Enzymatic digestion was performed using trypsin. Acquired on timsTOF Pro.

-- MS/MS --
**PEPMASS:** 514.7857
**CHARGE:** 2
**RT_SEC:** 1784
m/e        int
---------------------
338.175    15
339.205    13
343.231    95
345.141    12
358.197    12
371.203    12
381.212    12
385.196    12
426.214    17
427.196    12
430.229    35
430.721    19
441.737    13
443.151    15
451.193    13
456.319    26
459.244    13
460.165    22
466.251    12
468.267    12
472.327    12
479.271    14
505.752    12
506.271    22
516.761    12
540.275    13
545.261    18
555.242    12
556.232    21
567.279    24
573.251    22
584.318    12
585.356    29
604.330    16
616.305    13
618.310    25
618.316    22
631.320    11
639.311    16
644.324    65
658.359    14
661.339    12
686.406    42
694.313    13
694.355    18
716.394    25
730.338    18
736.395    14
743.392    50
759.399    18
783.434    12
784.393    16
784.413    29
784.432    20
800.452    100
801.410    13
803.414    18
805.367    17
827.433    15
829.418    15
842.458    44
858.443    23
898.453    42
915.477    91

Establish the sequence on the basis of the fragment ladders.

The neutral mass of the precursor (m/z 514.7857, 2+) is 1027.557 Da.

y series, read from the C-terminus, starting from water plus a proton (19.018):
y 343.231: +324.213 = an unassigned stretch
y 456.319: +113.088 = L/I
y 585.356: +129.037 = E
y 686.406: +101.050 = T
y 800.452: +114.046 = N
y 915.477: +115.025 = D
Remainder from the last y ion to MH+: 113.09 = L/I

Putting the steps together: LDNTEL{324.213}. This is not a full sequence. Leu and Ile weigh the same, so both are written L.

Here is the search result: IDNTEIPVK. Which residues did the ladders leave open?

- PVK: calculated 324.216, observed 324.213
The peptide's calculated mass is 1027.555 Da.

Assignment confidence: 0.99
Fragment matches: 343.23 = y3; 345.14 = internal NTE; 456.32 = y4; 460.17 = internal DNTE; 506.27 = parent-NH3 2+; 555.24 = b5-H2O; 556.23 = b5-NH3; 573.25 = b5; 585.36 = y5; 686.41 = y6; 783.43 = y7-NH3; 800.45 = y7; 898.45 = y8-NH3; 915.48 = y8